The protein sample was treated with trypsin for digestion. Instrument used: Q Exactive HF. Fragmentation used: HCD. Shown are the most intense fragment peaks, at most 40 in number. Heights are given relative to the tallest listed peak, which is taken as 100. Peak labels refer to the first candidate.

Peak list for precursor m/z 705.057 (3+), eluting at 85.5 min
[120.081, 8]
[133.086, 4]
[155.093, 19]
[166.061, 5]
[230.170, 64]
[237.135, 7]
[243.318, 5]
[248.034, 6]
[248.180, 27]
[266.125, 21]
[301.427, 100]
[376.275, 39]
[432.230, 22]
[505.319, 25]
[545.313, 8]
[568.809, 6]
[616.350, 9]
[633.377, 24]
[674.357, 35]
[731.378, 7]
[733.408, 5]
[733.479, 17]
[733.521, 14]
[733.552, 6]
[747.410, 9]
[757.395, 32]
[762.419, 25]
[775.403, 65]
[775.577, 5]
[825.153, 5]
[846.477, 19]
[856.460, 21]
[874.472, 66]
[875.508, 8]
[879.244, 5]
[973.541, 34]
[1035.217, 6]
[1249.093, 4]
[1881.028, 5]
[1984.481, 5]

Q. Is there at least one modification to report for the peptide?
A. Yes, it is modified: a TMT 6/10/11-plex tag on the N-terminus and a TMT 6/10/11-plex tag on K14.

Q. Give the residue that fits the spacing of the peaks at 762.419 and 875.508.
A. The separation is 113.089, consistent with leucine or isoleucine (L/I) at residue mass 113.084.

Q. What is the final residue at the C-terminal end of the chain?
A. K (lysine).

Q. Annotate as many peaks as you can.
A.
* 376.275 = y1 +K[TMT6plex]
* 505.319 = y2 +E
* 633.377 = y3 +Q
* 762.419 = y4 +E
* 875.508 = y5 +L
* 432.230 = b2 +[TMT6plex]-SD
* 545.313 = b3 +L
* 674.357 = b4 +E
* 775.403 = b5 +T
* 874.472 = b6 +V
* 973.541 = b7 +V
* 616.350 = y3-NH3
* 757.395 = b5-H2O
* 856.460 = b6-H2O
* 747.410 = a5
* 846.477 = a6
* 237.135 = int VH
* 266.125 = int HQ
* 230.170 = tag ion

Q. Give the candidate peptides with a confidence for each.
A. [TMT6plex]-SDLETVVHQLEQEK[TMT6plex] (almost certain, 99%)